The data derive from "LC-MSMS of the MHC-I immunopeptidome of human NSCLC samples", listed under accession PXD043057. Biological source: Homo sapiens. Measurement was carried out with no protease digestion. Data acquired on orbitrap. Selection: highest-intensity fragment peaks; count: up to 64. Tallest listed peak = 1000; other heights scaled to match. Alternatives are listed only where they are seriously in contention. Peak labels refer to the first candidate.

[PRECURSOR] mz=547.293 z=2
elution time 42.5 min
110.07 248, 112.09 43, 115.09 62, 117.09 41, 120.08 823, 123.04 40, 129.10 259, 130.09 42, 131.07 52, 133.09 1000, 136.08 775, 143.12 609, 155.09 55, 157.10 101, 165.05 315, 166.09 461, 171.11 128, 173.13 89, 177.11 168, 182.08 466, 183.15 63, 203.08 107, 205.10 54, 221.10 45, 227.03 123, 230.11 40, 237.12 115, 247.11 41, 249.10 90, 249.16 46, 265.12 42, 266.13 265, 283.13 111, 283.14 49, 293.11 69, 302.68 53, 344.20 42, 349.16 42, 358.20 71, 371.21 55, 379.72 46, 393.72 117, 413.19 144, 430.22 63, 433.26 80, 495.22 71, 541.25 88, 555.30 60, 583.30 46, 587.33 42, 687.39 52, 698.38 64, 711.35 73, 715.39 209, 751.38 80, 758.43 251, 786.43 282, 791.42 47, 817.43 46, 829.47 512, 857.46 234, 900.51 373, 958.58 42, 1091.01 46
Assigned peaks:
* 112.09 = immonium R-NH3
* 120.08 = immonium F
* 136.08 = immonium Y
* 166.09 = y1
* 237.12 = y2
* 249.16 = a2
* 283.14 = int(PGQ)
* 358.20 = b6(2+)
* 393.72 = b7(2+)
* 433.26 = b3
* 587.33 = b5
* 687.39 = a6
* 715.39 = b6
* 758.43 = a7
* 786.43 = b7
* 817.43 = y8
* 829.47 = a8
* 857.46 = b8
Best match: YLRPGQAAAF
Probability: 99%
Cleavages seen: 7 of 9
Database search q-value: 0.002
Observed mass: 1092.571 Da
Order taken from the database: Y1-L2, P4-G5